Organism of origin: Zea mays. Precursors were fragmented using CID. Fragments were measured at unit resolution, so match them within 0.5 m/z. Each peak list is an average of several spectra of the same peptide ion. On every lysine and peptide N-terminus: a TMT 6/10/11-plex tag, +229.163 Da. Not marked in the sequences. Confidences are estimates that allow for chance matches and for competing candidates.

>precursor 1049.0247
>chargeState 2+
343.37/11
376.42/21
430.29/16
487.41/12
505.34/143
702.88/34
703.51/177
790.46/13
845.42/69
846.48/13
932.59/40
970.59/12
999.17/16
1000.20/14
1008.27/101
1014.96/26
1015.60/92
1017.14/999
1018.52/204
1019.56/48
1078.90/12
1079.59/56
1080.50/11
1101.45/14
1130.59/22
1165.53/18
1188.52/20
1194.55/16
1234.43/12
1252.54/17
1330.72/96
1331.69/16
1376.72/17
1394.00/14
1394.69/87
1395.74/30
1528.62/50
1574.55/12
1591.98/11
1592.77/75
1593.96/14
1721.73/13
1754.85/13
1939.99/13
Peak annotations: y1 376.42, y2 505.34, y5 845.42, y6 932.59, y7 1079.59, y10 1394.69, b5 703.51, b8 1018.52, b13 1592.77, y5 isotope 846.48, b8 isotope 1019.56, y7 isotope 1080.50, y10 isotope 1395.74, b13 isotope 1593.96
Matches:
  LSTGDSLDM(+15.99)SPQDEK (firm)
Modifications: oxidation on M9 | Elemental formula: C81[13C]8H147N19[15N]2O34S | Theoretical neutral mass: 2096.0349 Da | Intensity explained: 36% | Bonds covered: 6 of 14 | Stretches of unproven order: L1-D5, S6-D8, P11-D13